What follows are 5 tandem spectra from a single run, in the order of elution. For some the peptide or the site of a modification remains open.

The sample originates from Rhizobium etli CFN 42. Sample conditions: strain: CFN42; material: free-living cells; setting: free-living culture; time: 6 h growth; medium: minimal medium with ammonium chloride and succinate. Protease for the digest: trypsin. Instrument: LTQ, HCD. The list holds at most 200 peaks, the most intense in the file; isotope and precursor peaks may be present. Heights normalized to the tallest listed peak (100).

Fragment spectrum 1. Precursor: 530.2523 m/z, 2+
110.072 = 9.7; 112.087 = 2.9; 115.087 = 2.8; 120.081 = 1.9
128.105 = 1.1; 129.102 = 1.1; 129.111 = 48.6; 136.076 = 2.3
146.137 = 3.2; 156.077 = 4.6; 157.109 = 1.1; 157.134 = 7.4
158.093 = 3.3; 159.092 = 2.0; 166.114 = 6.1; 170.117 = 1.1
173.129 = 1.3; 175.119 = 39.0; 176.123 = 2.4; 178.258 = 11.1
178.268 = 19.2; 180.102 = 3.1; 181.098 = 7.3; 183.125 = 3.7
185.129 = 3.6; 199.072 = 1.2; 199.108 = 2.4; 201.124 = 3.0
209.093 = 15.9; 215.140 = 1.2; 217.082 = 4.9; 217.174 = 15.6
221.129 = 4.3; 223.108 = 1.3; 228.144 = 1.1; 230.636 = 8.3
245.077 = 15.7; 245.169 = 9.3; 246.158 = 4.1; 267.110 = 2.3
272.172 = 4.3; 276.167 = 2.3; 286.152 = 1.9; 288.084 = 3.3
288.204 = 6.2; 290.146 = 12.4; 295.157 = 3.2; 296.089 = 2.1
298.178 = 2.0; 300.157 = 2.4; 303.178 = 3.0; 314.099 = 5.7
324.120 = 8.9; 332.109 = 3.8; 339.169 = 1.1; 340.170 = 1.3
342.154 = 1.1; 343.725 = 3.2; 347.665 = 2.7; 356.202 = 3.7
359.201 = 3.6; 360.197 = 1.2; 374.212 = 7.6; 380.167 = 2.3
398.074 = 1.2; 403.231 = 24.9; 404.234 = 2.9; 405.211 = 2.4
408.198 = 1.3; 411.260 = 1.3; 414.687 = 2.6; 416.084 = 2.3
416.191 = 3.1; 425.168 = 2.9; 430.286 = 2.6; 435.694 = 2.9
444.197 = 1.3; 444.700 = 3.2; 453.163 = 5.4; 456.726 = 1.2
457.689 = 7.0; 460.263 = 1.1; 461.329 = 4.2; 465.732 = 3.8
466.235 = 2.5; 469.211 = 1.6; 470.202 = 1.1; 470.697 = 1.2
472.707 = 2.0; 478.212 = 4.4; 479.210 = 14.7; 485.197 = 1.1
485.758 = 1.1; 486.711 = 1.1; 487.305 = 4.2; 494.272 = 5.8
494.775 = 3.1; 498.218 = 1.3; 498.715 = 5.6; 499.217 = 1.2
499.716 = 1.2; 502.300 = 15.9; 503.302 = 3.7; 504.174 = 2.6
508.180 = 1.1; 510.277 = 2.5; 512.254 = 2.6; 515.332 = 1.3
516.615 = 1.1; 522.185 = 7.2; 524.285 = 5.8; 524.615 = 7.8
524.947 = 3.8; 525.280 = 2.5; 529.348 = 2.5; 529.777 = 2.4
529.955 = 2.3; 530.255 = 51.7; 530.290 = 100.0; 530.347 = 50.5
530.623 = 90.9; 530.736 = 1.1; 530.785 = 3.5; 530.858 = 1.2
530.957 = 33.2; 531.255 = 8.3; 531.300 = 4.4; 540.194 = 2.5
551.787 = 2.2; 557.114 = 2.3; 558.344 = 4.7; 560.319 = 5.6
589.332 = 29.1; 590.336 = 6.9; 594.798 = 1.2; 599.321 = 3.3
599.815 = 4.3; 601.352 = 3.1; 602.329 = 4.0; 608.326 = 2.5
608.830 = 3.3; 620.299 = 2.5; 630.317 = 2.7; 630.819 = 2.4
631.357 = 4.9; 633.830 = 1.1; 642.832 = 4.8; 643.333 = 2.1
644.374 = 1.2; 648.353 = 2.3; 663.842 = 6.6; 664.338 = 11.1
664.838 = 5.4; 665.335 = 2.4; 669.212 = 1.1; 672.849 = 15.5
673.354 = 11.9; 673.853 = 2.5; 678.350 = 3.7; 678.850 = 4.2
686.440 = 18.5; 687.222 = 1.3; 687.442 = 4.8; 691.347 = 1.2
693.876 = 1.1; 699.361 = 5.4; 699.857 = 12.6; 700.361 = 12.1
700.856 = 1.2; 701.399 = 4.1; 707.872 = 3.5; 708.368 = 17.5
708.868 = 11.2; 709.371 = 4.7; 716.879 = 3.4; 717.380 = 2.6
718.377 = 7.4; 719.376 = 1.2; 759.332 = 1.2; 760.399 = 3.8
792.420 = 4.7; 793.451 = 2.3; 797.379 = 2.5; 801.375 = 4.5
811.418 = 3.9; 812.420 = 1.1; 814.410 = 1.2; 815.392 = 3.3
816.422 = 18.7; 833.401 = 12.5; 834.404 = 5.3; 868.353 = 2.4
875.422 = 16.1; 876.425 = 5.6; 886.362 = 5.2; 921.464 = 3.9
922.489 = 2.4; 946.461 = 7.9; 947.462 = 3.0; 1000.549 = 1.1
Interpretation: EPDESVIDR
Estimated probability: 99%
Modified residues: none | Chemical formula: C43H70N12O19 | Error: +1.9 ppm
Identified fragments: 112.087 immonium R-NH3 | 157.109 y1-H2O | 158.093 y1-NH3 | 175.119 y1 | 176.123 y1 isotope | 199.108 a2 | 209.093 b2-H2O | 290.146 y2 | 314.099 internal-DES-H2O | 324.120 b3-H2O | 332.109 internal-DES | 403.231 y3 | 404.234 y3 isotope | 408.198 y7-H2O 2+ | 453.163 b4-H2O | 456.726 y8-H2O 2+ | 465.732 y8 2+ | 466.235 y8 2+ isotope | 502.300 y4 | 503.302 y4 isotope | 530.255 precursor 2+ | 540.194 b5-H2O | 589.332 y5 | 590.336 y5 isotope | 718.377 y6 | 719.376 y6 isotope | 815.392 y7-H2O | 833.401 y7 | 834.404 y7 isotope

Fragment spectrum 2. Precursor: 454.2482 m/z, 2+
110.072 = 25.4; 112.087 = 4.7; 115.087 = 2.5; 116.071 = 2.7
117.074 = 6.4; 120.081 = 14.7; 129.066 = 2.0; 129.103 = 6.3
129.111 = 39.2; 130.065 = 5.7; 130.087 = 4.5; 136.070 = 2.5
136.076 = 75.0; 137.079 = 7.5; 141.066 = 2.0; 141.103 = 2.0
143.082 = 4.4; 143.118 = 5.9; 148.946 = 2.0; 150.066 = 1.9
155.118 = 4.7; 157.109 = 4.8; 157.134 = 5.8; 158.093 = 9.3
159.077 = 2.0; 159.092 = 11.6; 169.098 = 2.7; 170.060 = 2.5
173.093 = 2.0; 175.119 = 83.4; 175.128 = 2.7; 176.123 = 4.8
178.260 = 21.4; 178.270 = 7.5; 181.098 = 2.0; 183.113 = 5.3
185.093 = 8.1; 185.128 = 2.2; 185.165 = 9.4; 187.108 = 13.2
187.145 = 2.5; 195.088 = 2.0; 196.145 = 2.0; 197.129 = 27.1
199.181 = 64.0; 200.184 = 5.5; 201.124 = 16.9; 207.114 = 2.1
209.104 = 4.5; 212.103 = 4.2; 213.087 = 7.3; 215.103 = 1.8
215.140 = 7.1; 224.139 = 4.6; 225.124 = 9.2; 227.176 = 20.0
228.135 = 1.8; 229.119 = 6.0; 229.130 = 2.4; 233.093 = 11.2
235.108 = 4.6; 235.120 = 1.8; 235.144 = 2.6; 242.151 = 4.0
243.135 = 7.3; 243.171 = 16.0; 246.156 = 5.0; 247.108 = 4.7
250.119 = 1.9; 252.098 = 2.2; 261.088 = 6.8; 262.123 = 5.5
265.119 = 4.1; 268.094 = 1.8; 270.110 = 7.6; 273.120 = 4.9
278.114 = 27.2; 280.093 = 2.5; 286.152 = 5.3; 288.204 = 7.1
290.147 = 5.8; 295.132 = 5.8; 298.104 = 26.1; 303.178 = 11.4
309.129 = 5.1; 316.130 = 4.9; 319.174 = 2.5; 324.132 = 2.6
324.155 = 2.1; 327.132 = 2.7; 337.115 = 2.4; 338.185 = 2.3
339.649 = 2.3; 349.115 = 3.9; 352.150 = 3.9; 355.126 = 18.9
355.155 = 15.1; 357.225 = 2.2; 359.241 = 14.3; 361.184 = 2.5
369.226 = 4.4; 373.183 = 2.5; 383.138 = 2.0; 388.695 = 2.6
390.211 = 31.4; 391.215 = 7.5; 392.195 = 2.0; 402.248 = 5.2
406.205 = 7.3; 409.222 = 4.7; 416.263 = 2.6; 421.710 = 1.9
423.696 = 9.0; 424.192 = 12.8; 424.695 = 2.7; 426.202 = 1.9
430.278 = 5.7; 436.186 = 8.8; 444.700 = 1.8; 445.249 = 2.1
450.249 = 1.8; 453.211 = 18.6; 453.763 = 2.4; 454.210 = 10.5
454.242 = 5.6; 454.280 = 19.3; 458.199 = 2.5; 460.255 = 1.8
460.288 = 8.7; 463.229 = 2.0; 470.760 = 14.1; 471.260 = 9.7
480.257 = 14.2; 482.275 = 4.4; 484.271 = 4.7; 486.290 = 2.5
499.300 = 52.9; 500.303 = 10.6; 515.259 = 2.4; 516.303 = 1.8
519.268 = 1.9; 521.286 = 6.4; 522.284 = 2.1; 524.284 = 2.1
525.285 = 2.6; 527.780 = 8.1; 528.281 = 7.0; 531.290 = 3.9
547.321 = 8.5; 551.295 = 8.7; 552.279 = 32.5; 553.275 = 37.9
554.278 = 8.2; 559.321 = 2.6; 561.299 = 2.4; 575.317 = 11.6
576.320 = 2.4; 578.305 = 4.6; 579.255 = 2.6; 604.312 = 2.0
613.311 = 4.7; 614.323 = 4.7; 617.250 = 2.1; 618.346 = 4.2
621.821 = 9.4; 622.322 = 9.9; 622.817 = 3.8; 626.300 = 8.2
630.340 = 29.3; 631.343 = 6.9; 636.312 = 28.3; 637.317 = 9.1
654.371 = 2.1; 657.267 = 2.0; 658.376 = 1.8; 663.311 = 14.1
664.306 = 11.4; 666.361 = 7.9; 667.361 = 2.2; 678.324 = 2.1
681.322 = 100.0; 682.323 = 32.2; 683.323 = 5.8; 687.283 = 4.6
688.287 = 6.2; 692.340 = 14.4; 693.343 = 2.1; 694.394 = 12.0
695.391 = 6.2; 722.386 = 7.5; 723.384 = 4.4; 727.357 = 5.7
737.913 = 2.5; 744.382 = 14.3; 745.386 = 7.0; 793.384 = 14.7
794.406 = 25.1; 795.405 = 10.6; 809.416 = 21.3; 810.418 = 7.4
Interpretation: LLEVYDR
Estimated probability: 75%
Identified fragments: 112.087 immonium R-NH3 | 136.076 immonium Y | 137.079 immonium Y isotope | 157.109 y1-H2O | 158.093 y1-NH3 | 175.119 y1 | 176.123 y1 isotope | 199.181 a2 | 200.184 a2 isotope | 227.176 b2 | 273.120 y2-NH3 | 290.147 y2 | 436.186 y3-NH3 | 552.279 y4 | 618.346 b5 | 663.311 y5-H2O | 681.322 y5 | 682.323 y5 isotope | 683.323 y5 2nd isotope | 794.406 y6 | 795.405 y6 isotope

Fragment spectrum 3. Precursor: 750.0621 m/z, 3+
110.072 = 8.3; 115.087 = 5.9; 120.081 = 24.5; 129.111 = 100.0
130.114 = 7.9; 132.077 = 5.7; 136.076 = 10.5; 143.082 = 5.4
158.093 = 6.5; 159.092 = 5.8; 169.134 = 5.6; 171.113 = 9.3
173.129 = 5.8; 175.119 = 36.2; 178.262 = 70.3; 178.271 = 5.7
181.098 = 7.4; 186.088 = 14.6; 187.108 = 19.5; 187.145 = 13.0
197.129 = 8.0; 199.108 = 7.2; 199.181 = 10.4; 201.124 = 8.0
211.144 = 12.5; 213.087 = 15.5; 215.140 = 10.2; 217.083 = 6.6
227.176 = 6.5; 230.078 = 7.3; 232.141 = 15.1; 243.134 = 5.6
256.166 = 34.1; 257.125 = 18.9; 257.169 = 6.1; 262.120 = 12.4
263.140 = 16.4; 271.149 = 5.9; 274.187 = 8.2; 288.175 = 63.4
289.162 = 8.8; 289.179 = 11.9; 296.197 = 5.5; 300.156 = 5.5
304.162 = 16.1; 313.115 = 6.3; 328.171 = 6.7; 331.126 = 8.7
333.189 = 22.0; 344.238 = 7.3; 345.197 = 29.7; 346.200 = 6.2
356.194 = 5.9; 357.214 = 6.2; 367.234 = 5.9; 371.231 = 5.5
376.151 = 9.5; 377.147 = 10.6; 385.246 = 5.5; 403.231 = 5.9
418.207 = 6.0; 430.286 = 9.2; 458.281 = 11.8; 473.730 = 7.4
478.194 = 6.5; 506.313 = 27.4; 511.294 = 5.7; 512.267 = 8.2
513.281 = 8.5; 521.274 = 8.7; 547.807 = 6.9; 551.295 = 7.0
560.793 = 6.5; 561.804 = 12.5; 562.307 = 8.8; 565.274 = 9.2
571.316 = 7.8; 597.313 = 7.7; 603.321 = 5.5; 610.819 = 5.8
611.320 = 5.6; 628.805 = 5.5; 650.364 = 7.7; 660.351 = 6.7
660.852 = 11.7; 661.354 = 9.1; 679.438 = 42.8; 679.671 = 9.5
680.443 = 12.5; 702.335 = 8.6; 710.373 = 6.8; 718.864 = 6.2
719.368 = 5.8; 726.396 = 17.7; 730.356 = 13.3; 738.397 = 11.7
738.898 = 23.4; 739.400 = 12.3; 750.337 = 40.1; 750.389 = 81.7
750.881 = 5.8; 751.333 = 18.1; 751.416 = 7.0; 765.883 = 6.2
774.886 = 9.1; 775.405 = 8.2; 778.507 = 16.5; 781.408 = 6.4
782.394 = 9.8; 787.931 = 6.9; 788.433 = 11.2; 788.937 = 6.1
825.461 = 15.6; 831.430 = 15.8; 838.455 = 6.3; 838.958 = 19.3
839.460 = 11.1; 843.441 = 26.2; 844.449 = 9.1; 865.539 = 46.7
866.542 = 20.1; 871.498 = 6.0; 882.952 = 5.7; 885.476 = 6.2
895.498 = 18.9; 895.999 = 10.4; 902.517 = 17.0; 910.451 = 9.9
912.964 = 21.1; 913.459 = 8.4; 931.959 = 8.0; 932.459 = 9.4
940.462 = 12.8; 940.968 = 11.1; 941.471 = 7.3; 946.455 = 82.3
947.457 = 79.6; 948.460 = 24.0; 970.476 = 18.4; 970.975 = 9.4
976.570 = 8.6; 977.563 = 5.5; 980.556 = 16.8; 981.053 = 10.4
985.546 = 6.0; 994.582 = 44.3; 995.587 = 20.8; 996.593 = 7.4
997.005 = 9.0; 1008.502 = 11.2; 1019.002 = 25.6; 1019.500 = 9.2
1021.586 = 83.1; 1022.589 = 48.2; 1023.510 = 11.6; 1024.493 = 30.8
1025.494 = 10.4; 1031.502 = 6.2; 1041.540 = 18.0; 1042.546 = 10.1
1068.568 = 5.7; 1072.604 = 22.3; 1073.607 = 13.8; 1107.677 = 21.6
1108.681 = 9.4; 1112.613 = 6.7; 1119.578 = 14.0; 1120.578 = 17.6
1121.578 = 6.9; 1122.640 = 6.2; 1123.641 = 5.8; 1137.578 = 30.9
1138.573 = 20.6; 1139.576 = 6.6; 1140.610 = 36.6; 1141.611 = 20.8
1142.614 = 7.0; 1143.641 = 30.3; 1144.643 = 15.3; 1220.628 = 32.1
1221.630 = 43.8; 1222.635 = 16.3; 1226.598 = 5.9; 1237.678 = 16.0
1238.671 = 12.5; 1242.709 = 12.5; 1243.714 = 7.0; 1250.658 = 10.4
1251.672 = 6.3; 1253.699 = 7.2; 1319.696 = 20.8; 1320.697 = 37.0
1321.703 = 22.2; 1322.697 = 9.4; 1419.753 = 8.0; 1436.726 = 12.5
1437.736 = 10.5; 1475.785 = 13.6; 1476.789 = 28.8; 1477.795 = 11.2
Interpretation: AALIDNTIDAILNQNAGHEVR
Estimated probability: 90%
Modified residues: none | Chemical formula: C95H158N30O33 | Error: +1.7 ppm
Identified fragments: 110.072 immonium H | 115.087 a2 | 143.082 b2 | 158.093 y1-NH3 | 175.119 y1 | 256.166 b3 | 257.169 b3 isotope | 274.187 y2 | 403.231 y3 | 597.313 y5 | 718.864 y13 2+ | 719.368 y13 2+ isotope | 775.405 y14 2+ | 782.394 y7 | 882.952 y16 2+ | 910.451 y8 | 931.959 y17-NH3 2+ | 932.459 y17-NH3 2+ isotope | 940.462 y17 2+ | 940.968 y17 2+ isotope | 941.471 y17 2+ 2nd isotope | 997.005 y18 2+ | 1024.493 y9 | 1025.494 y9 isotope | 1137.578 y10 | 1138.573 y10 isotope | 1139.576 y10 2nd isotope | 1250.658 y11 | 1436.726 y13 | 1437.736 y13 isotope
Probably co-isolated: FNDTPVVTFGVFR, 2+, precursor 749.89. Ions: 262.120 b2 | 377.147 b3 | 478.194 b4 | 726.396 y6 | 825.461 y7 | 1021.586 y9 | 1122.640 y10

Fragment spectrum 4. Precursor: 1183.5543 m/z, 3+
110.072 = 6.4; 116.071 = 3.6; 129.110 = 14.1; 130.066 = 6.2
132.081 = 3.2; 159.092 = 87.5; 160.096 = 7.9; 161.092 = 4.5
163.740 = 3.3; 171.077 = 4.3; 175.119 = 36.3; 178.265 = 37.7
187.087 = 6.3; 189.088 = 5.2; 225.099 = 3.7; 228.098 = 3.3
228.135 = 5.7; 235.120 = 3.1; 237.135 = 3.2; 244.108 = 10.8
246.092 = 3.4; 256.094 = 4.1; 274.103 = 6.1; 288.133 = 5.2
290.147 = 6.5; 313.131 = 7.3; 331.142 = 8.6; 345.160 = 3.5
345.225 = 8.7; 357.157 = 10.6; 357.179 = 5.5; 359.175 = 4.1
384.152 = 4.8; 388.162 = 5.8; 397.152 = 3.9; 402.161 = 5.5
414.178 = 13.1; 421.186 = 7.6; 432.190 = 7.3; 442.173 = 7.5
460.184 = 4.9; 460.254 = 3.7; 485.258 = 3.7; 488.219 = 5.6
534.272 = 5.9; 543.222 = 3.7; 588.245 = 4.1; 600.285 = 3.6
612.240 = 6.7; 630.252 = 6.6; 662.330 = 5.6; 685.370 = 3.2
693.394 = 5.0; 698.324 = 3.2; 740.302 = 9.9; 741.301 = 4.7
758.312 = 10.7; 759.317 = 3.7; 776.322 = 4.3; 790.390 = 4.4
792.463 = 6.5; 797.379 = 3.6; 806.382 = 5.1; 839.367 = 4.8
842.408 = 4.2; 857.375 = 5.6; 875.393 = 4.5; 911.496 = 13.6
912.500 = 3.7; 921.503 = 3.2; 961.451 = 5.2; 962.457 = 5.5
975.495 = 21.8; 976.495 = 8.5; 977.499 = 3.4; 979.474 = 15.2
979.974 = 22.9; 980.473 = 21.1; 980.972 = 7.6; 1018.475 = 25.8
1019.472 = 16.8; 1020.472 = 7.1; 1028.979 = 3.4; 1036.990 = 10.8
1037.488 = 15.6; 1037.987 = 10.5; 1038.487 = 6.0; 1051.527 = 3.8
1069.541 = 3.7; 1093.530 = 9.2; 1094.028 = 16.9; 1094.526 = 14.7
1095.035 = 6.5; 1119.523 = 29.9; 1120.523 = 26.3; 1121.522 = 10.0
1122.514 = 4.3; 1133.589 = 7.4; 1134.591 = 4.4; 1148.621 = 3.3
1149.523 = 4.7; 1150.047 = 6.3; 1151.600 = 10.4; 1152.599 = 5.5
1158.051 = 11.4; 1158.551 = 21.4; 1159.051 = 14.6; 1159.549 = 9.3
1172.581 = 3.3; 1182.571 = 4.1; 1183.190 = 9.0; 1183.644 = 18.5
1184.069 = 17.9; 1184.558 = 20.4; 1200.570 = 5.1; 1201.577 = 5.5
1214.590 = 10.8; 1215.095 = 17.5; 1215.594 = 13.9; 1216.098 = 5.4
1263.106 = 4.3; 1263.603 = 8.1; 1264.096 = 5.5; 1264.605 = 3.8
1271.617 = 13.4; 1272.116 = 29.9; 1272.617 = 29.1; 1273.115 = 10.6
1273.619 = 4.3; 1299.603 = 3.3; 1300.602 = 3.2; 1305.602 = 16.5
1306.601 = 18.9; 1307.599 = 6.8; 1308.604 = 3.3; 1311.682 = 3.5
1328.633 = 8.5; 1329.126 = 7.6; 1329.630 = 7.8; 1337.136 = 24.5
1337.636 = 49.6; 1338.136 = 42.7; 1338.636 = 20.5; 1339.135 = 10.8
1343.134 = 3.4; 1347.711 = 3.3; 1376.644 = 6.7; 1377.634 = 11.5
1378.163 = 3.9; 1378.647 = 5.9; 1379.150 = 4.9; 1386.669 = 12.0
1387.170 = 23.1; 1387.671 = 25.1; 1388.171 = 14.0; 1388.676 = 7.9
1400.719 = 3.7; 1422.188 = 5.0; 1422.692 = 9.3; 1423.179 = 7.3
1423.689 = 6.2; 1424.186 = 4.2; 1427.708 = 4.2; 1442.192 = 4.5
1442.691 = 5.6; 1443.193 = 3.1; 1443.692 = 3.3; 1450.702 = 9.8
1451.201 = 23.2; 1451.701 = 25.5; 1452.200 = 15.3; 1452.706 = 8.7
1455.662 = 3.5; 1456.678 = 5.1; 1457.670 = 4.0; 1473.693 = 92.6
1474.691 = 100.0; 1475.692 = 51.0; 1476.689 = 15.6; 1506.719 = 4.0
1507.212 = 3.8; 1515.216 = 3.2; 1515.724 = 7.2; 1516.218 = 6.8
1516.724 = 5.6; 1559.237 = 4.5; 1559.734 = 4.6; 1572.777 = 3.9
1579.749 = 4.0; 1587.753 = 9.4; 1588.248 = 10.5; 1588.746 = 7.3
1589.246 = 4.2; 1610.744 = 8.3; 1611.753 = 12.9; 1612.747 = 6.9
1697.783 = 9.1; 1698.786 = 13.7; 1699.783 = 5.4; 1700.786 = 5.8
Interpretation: not identified

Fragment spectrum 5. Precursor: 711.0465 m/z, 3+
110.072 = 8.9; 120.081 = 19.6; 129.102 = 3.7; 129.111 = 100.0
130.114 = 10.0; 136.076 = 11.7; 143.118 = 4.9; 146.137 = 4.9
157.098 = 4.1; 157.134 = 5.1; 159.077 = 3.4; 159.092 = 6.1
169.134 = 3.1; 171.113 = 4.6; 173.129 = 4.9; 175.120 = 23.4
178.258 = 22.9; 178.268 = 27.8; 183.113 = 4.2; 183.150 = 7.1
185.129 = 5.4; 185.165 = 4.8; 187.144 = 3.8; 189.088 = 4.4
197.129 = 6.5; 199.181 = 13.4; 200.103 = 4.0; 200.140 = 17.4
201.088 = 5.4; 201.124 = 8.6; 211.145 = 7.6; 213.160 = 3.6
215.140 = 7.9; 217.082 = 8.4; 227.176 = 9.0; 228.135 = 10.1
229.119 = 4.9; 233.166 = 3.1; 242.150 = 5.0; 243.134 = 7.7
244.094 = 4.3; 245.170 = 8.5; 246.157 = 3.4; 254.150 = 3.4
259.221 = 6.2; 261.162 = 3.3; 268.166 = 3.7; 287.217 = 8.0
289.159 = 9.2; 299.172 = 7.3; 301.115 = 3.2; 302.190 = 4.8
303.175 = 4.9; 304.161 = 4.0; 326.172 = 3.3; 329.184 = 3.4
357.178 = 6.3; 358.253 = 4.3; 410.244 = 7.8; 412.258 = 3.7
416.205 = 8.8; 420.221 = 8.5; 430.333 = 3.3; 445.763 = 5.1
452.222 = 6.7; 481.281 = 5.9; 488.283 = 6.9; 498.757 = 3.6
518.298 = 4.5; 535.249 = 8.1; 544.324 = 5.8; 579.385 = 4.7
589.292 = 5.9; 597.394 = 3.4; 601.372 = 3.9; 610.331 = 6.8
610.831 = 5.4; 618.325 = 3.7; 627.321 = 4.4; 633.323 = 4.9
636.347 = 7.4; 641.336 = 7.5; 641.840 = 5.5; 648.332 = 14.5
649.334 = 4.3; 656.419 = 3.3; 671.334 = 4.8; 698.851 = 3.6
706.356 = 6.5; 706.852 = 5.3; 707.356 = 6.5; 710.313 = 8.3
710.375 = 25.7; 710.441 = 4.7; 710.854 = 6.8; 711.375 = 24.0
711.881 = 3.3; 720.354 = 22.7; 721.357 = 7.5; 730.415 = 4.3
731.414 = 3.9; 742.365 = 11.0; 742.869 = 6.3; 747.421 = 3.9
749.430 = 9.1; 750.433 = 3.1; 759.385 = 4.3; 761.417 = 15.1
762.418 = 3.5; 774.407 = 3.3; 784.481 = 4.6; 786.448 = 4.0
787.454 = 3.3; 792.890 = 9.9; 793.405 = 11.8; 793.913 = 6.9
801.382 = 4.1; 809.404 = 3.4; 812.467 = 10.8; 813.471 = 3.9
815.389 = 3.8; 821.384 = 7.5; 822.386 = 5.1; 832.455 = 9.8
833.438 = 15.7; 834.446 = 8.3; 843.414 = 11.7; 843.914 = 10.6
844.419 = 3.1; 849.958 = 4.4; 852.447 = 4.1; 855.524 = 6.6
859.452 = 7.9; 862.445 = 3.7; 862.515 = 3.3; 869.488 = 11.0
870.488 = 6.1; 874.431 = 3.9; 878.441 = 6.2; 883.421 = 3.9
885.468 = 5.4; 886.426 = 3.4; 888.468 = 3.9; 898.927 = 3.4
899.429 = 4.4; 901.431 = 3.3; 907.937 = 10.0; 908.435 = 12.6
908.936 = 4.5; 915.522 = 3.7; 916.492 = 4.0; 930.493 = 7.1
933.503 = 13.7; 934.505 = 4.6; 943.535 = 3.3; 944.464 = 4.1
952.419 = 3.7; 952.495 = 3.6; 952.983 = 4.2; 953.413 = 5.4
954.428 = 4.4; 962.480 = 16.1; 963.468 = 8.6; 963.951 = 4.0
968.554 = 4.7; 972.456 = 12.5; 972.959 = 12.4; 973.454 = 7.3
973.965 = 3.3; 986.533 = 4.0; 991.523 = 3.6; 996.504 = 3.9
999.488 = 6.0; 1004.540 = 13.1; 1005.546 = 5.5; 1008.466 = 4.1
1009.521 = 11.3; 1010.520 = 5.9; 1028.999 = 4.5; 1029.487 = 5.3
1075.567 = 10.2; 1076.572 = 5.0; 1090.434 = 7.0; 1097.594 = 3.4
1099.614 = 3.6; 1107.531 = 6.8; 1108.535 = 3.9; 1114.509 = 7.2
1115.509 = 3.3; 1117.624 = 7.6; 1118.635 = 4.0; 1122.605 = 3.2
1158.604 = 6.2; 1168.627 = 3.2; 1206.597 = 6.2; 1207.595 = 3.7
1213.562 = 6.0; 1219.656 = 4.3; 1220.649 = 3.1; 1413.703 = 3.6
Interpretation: NIEEGGSLTIIATALIDTGSR
Estimated probability: 99%
Modified residues: none | Chemical formula: C90H155N25O34 | Error: +0.4 ppm
Identified fragments: 175.120 y1 | 200.140 a2 | 228.135 b2 | 329.184 a3 | 357.178 b3 | 420.221 y4 | 535.249 y5 | 648.332 y6 | 649.334 y6 isotope | 761.417 y7 | 762.418 y7 isotope | 832.455 y8 | 883.421 b9-H2O | 901.431 b9 | 933.503 y9 | 934.505 y9 isotope | 986.533 y10-H2O | 996.504 b10-H2O | 1004.540 y10 | 1005.546 y10 isotope | 1099.614 y11-H2O | 1117.624 y11 | 1118.635 y11 isotope